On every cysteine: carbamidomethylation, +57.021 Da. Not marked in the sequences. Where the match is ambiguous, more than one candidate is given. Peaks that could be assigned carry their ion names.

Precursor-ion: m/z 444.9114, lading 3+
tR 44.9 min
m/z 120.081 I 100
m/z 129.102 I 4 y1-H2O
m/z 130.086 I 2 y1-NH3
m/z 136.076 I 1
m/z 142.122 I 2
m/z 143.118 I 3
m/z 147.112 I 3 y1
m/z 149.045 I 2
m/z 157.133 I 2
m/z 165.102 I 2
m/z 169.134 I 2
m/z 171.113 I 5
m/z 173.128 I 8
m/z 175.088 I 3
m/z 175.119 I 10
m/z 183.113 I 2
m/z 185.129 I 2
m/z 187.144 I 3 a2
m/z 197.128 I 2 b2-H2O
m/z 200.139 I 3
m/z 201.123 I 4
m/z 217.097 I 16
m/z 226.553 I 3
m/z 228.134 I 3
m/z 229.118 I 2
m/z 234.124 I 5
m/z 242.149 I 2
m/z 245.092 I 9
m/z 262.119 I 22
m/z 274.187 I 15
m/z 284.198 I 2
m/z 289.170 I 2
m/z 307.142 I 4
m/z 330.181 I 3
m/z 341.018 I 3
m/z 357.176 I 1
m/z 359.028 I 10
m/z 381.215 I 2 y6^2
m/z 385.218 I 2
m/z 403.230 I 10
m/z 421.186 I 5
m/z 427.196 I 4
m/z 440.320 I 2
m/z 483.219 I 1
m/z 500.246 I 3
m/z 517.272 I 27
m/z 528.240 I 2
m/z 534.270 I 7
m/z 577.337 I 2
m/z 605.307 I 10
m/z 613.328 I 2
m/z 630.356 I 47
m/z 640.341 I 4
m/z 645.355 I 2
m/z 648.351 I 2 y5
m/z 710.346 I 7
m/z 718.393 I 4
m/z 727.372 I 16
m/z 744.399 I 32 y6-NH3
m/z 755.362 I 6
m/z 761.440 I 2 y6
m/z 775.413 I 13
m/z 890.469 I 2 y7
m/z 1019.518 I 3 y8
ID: LTVEELCNKVK, good
Monoisotopic mass: 1331.7119 Da | Share of listed intensity explained: 12% | Bond coverage: 5 of 10 | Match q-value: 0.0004 | Measured neutral mass: 1331.712 Da | Residues the ladder does not order: L1-V3, C7-V10
Probable co-eluting peptide: LGLALNCK (2+, m/z 444.75): 171.113 = b2, 284.198 = b3, 307.142 = y2, 421.186 = y3, 534.270 = y4, 605.307 = y5, 718.393 = y6, 775.413 = y7

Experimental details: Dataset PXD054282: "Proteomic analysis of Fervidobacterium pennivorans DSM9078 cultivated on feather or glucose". The analysed material came from Fervidobacterium pennivorans DSM 9078. Conditions of this sample: strain: DSM 9078; genome: CP003260. Enzyme used for proteolysis: trypsin. Source instrument: Orbitrap Exploris 480.